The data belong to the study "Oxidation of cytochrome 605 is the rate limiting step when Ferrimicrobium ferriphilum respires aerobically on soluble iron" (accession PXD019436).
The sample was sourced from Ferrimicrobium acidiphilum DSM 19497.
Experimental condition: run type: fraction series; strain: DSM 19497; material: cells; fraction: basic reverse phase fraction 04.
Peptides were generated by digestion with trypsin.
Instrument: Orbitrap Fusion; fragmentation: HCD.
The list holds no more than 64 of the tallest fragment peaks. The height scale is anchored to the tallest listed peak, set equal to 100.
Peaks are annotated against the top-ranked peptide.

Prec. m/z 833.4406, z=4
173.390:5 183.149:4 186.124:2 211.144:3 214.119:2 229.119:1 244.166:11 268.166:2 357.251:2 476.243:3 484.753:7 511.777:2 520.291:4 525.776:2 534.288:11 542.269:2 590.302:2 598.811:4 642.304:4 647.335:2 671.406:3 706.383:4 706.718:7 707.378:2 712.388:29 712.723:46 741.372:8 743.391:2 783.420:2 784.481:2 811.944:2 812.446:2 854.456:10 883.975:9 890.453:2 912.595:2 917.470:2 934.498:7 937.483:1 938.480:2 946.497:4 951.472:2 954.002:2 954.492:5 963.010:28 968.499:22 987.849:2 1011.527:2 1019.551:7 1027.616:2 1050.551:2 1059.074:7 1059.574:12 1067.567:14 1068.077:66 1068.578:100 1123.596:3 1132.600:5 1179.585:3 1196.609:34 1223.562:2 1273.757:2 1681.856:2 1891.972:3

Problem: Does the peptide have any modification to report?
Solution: No.

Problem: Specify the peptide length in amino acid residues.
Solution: The peptide is 32 residues long.

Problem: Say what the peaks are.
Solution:
244.166,y2 +PK
357.251,y3 +I
671.406,y7
912.595,y9 +KI
1027.616,y10 +D
1273.757,y12 +FV
811.944,y15++ +GYE
883.975,y17++ +GS
934.498,y18++ +T
963.010,y19++ +G
1019.551,y20++ +L
1068.077,y21++ +P
712.388,y21+++
1132.600,y22++ +E
642.304,b6
741.372,b7 +V
854.456,b8 +I
968.499,b9 +N
484.753,b9++
1067.567,b10 +V
534.288,b10++
1196.609,b11 +E
598.811,b11++
647.335,b12++ +P
954.002,y19-H2O++
954.492,y19-NH3++
1059.074,y21-H2O++
1059.574,y21-NH3++
1123.596,y22-H2O++
951.472,b9-NH3
476.243,b9-NH3++
1050.551,b10-NH3
525.776,b10-NH3++
1179.585,b11-NH3
590.302,b11-NH3++
183.149,internal PL-CO
186.124,internal NV-CO
211.144,internal PL
214.119,internal NV
229.119,internal VE
268.166,internal PLG
712.723,y21+++ M+1
812.446,y15++ M+1
1068.578,y21++ M+1

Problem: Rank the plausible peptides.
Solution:
1) GQYGHVVINVEPLGTGSGYEFVDKITGGVIPK - 99%

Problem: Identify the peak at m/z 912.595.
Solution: The ion at m/z 912.595 is y9, corresponding to the last 9 residues (KITGGVIPK), charge 1+.

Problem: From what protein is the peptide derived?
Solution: Elongation factor G (fusA2, A0A0D8FXL9), residues 506 to 537.

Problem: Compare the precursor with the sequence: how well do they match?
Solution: Computed m/z 833.4397, giving +1.1 ppm error.

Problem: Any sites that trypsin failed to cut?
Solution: Yes, 1; the enzyme did not cut after K24.